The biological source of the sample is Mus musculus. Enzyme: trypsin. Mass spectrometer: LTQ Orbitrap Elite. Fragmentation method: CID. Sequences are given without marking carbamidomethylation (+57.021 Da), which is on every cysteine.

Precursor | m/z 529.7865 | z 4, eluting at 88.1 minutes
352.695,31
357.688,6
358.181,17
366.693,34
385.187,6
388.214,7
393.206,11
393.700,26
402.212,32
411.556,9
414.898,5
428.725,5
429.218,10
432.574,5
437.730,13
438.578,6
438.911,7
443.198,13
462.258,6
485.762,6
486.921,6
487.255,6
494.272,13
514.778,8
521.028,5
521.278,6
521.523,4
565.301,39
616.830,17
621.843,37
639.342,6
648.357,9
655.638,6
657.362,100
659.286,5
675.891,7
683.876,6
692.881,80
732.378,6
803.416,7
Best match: TVRNNFAALTNLQDRAPSK
Match probability: 90%
Theoretical neutral mass: 2115.1185 Da
Share of listed intensity explained: 79%
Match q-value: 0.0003
From protein: 3',5'-cyclic-AMP phosphodiesterase 4D (Pde4d, Q01063)
Residues: 174-192
Protein's organism: Mus musculus
Residues whose order the peaks leave open: T1-V2, R3-F6, N11-K19
Ions assigned: 357.69 -> b6-H2O²⁺; 358.18 -> b6-NH3²⁺; 366.69 -> b6²⁺; 393.21 -> b7-H2O²⁺; 393.70 -> b7-NH3²⁺; 402.21 -> b7²⁺; 414.90 -> y11³⁺; 428.73 -> b8-H2O²⁺; 429.22 -> b8-NH3²⁺; 437.73 -> b8²⁺; 438.58 -> y12³⁺; 438.91 -> y12³⁺ M+1; 462.26 -> y13³⁺; 485.76 -> b9-NH3²⁺; 494.27 -> b9²⁺; 514.78 -> y9²⁺; 565.30 -> y10²⁺; 621.84 -> y11²⁺; 639.34 -> y17³⁺; 648.36 -> y12-H2O²⁺; 657.36 -> y12²⁺; 683.88 -> y13-H2O²⁺; 692.88 -> y13²⁺; 732.38 -> b6; 803.42 -> b7